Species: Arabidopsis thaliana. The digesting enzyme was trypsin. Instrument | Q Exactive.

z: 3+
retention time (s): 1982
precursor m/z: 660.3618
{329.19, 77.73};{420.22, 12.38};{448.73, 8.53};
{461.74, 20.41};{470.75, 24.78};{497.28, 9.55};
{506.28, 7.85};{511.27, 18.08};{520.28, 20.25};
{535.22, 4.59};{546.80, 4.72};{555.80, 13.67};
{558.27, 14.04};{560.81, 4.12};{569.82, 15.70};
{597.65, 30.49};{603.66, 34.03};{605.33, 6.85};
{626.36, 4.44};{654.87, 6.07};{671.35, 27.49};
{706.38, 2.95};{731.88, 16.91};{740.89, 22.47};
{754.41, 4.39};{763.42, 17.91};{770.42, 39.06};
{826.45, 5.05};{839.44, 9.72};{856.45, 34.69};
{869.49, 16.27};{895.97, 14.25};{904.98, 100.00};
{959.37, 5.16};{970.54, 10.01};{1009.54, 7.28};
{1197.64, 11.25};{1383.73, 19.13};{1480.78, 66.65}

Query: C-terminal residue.
Arginine, R.

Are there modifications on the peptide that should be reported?
No.

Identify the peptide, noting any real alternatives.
{"GLPWYRVHTVVLNDPGR": 0.99}

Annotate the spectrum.
y3 329.19; b9-H2O(2+) 546.80; b9(2+) 555.80; y5 558.27; y15(3+) 603.66; b10(2+) 605.33; b11(2+) 654.87; y6 671.35; y13-H2O(2+) 754.41; y13(2+) 763.42; y7 770.42; int(PWYRVH) 839.44; y14(2+) 856.45; y8 869.49; y15-H2O(2+) 895.97; y15(2+) 904.98; y9 970.54; b8 1009.54